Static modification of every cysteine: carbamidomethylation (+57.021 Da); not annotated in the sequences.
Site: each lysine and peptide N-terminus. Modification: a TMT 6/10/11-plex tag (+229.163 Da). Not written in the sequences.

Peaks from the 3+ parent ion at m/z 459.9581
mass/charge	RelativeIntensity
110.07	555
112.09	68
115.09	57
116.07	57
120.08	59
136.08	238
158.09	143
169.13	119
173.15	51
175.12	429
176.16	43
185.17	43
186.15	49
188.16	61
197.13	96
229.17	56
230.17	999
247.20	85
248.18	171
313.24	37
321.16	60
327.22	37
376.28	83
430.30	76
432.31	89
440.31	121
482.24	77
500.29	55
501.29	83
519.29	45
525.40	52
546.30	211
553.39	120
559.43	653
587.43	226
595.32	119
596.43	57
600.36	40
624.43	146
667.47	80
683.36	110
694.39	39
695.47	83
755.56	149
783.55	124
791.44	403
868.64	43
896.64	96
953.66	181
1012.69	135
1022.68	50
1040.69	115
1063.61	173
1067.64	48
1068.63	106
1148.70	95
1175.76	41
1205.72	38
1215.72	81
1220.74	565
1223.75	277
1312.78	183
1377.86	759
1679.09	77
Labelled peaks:
ion	m/z
y1 +R	175.12
y4 +GSY	482.24
y5 +L	595.32
y6 +V	694.39
y7 +P	791.44
b1 +K	587.43
b3 +PV	783.55
b4 +L	896.64
b5 +G	953.66
b6 +S	1040.69
y1-NH3	158.09
y2-NH3	321.16
b4-NH3(2+)	440.31
b6-H2O	1022.68
a1	559.43
a3	755.56
a4	868.64
a6	1012.69
parent	1377.86
R-NH3 immonium	112.09
Y immonium	136.08
tag ion	230.17
Interpretation: KPVLGSYR
Reliability: 99%
Mods: only the fixed ones
Molecular formula: C58[13C]8H110N14[15N]2O15
Monoisotopic mass: 1376.8546 Da
Precursor mass error: -1.5 ppm
Cleavages seen: 7 of 7
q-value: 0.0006
Source protein: Cytoskeleton-associated protein 2 (CKAP2, Q8WWK9)
Precursor neutral mass: 1376.852 Da
Residues whose order the peaks leave open: none

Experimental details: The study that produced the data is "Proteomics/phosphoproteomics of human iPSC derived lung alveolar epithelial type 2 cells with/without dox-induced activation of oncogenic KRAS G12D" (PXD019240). The sample derives from Homo sapiens. Sample details: strain: iPSC line with NKX2-1 GFP and SFTPC tdTomato reporters; material: iPSC-derived alveolar epithelial type 2 cells; genotype: doxycycline-inducible KRAS G12D in AAVS1; extract: whole proteome; tmt mix: doxycycline vs vehicle. The proteins underwent trypsin digestion. Instrument | Q Exactive HF-X. The peak lists were processed by MaxQuant, which moves fragments of known charge to their 1+ m/z.